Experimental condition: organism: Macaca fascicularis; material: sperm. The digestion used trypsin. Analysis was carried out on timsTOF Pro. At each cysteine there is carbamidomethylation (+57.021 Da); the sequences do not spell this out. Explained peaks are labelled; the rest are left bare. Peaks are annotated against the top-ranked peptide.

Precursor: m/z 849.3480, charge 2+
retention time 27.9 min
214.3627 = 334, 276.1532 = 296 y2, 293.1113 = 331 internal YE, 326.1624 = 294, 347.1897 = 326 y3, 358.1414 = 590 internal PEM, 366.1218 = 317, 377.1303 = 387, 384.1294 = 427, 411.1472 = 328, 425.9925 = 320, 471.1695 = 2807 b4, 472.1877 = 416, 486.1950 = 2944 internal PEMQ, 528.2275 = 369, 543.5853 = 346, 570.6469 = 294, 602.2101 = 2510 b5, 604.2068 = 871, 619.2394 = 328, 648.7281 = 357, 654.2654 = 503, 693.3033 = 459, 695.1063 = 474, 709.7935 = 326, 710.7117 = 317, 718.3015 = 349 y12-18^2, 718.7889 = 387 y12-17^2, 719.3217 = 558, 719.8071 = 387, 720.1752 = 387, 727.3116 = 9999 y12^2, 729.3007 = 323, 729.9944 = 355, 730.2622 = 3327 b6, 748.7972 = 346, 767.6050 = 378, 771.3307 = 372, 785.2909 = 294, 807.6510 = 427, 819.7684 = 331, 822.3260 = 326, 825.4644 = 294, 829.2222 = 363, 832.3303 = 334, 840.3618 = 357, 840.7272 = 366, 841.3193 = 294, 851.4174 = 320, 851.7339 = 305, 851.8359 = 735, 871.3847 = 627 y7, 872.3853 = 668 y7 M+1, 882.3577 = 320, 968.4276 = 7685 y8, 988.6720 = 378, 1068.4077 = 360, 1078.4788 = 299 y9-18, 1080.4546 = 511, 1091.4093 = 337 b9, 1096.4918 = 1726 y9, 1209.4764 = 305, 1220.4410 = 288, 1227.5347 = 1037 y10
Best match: DEPEMQPTYEMAEK, probability 0.99
PTMs: none; Precursor mass error: -8.6 ppm; Explained intensity: 67%; Cleavages seen: 8 of 13; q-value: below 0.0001